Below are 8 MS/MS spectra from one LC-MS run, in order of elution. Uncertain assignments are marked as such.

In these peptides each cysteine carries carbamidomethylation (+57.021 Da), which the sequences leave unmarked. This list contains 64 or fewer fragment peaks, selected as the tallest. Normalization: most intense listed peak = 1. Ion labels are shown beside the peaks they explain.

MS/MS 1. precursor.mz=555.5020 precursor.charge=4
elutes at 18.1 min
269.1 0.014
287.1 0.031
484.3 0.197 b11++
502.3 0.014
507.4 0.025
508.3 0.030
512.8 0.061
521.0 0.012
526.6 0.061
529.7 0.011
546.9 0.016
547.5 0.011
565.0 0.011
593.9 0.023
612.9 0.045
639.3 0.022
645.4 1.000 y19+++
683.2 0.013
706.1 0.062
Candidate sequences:
1. DGNP(ox)GSDGPPGRDGQP(ox)GHKGER 10%
2. DGNP(ox)GSDGPP(ox)GRDGQPGHKGER 10%
3. DGNPGSDGPP(ox)GRDGQP(ox)GHKGER 10%
Positional isomers that this scan does not fully resolve.

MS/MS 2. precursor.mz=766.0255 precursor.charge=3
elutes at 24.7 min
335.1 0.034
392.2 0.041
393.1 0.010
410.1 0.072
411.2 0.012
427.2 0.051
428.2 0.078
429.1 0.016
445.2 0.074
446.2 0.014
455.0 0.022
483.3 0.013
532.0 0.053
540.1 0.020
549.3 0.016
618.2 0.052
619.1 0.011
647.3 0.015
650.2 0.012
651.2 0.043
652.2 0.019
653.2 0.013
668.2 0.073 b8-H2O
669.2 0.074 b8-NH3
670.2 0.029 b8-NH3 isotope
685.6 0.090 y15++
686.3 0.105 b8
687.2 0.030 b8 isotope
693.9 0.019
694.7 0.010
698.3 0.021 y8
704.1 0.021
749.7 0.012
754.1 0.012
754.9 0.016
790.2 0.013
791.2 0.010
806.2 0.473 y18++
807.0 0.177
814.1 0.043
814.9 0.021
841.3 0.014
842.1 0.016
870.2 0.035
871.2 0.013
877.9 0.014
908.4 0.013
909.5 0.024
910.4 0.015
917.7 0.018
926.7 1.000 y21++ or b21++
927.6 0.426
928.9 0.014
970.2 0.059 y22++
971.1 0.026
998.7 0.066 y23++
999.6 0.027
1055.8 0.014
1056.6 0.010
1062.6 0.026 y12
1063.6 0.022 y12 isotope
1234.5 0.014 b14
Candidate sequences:
1. GENGSP(ox)GAP(ox)GAP(ox)GHPGPP(ox)GPVGPSGK 65%

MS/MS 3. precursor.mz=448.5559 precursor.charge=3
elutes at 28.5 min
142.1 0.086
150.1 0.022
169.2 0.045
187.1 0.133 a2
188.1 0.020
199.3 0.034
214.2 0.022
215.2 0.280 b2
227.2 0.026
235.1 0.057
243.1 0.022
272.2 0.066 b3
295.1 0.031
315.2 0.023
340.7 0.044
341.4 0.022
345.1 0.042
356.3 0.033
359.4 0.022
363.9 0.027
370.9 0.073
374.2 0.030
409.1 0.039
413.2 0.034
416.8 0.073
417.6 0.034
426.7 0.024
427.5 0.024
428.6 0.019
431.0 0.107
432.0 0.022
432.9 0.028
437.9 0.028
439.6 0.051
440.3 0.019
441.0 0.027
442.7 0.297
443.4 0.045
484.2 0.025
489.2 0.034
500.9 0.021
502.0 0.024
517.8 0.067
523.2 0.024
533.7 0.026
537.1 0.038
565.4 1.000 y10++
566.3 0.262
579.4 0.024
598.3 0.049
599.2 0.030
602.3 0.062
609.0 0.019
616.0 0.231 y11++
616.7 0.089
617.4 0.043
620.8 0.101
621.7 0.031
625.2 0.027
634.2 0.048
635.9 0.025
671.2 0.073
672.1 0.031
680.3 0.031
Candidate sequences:
1. LTGAVMHYGNM(ox)K(+6) 70%
2. LTGAVM(ox)HYGNMK(+6) 25%
Positional isomers that this scan does not fully resolve.

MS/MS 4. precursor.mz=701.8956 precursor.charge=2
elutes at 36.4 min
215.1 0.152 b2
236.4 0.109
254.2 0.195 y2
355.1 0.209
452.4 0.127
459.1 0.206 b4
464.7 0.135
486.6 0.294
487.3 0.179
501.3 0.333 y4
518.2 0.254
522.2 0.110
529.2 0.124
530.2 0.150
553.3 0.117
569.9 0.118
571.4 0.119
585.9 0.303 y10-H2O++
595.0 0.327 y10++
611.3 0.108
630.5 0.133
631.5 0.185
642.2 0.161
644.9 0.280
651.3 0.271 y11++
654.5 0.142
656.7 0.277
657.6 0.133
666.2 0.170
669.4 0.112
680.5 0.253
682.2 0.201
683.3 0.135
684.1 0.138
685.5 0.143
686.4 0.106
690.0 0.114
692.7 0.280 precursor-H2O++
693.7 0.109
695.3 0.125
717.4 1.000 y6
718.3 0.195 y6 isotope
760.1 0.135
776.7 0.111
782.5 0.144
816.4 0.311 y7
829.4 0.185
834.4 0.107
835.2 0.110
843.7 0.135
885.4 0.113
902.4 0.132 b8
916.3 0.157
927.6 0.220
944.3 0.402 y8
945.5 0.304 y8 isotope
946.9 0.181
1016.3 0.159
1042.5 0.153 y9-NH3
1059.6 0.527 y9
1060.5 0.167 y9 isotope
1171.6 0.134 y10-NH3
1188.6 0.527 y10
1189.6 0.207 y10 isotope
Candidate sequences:
1. TLEDQVSELK(+6)TK(+6) 99%
Theoretical neutral mass: 1401.7754 Da; Bonds covered: 8 of 11; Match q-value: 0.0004; Order not shown by the fragments: S7-E8, L9-K10, T11-K12

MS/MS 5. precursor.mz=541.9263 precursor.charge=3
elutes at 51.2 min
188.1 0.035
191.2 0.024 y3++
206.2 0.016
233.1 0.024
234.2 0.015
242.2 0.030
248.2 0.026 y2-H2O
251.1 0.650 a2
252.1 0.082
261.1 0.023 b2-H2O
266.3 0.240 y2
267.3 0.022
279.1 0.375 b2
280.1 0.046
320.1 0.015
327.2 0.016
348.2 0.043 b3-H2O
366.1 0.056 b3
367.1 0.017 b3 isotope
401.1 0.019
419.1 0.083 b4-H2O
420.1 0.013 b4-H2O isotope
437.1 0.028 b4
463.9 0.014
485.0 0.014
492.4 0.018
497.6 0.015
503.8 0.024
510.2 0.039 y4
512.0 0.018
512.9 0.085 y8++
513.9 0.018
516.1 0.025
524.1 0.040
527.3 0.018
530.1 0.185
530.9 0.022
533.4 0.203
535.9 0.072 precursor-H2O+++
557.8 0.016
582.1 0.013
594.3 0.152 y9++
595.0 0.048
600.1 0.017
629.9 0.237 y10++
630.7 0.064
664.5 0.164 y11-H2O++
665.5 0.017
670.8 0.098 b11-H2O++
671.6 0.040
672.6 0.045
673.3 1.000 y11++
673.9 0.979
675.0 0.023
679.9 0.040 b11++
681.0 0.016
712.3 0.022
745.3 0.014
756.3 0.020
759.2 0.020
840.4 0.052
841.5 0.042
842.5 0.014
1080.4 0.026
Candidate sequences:
1. DYSAYYHTIEDLK(+6) 99%
Theoretical neutral mass: 1622.7560 Da; Bonds covered: 7 of 12; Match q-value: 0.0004; Order not shown by the fragments: D1-Y2, Y6-I9, L12-K13

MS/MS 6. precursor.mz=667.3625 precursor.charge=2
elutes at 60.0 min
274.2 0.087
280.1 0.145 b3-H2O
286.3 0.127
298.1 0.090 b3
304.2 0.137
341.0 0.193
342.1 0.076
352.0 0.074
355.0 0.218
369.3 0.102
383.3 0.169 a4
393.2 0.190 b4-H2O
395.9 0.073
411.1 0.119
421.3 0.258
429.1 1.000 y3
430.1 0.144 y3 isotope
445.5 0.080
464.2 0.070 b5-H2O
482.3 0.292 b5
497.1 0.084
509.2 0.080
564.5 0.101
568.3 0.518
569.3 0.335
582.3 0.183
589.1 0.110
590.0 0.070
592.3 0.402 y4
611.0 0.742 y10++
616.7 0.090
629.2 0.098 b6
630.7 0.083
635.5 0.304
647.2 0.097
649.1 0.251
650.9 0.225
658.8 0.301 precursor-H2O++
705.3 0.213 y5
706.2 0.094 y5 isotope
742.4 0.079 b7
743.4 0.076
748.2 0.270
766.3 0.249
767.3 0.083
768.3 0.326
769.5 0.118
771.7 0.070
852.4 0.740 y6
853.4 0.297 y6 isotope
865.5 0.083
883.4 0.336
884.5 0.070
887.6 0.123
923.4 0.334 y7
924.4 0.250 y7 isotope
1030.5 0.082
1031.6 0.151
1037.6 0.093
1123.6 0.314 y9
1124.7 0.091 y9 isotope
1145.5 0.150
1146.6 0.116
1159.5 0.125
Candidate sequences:
1. LPSLAFLYM(ox)EK(+6) 99%
Theoretical neutral mass: 1332.7095 Da; Bonds covered: 8 of 10; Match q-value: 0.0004; Order not shown by the fragments: M9-K11

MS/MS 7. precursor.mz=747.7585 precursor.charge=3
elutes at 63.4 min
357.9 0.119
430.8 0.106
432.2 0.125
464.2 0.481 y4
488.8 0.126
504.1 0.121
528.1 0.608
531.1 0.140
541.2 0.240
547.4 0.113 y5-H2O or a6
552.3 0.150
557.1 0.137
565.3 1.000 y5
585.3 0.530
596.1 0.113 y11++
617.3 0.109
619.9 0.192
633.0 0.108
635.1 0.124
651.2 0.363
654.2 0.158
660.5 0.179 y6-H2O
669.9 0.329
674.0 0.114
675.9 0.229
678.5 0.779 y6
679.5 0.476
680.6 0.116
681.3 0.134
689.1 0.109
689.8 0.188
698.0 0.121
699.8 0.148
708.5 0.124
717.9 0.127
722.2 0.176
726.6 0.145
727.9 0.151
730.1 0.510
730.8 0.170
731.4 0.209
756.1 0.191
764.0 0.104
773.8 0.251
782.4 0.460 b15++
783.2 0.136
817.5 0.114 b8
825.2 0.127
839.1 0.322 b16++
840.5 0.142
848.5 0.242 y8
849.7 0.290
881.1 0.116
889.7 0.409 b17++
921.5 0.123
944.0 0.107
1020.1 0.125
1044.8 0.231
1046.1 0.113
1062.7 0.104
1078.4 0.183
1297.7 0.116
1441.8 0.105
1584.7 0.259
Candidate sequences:
1. GIAVHPELFSIDNGLLTPTLK(+6) 90%
Theoretical neutral mass: 2240.2512 Da; Bonds covered: 6 of 20; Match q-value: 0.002; Order not shown by the fragments: G1-L8, F9-S10, I11-N13, G14-L15, P18-K21

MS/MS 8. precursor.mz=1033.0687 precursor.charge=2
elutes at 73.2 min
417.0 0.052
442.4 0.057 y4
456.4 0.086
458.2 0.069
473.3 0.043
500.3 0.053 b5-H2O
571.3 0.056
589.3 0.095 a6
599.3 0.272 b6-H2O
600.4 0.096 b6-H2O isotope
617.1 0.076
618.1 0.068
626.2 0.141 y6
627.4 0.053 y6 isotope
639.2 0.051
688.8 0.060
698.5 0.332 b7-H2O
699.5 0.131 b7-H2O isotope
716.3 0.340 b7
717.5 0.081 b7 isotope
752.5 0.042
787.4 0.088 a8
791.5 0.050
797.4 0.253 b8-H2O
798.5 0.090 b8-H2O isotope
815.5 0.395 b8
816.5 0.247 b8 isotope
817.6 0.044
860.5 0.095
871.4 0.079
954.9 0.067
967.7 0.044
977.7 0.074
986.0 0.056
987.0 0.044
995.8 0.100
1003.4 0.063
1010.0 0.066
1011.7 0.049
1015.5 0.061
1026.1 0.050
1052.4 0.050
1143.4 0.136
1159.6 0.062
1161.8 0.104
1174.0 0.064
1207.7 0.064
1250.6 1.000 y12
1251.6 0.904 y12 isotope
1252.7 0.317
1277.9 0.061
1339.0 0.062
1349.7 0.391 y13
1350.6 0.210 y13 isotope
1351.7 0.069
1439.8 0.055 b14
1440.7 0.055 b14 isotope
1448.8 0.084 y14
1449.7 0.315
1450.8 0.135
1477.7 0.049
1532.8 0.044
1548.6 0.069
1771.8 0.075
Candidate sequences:
1. SFLIGVVVPDPDSLPSFAAK(+6) 90%
Theoretical neutral mass: 2064.1239 Da; Bonds covered: 5 of 19; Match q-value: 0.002; Order not shown by the fragments: S1-V6, P9-L14, P15-S16, F17-K20

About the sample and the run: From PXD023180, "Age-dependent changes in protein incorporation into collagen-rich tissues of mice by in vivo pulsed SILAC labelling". The sample comes from Mus musculus. Experimental condition: treatment: pulsed SILAC heavy lysine diet. Digested with trypsin. The technique used to fragment the peptides was CID. Fragment masses are of low resolution, good to about 0.5 m/z.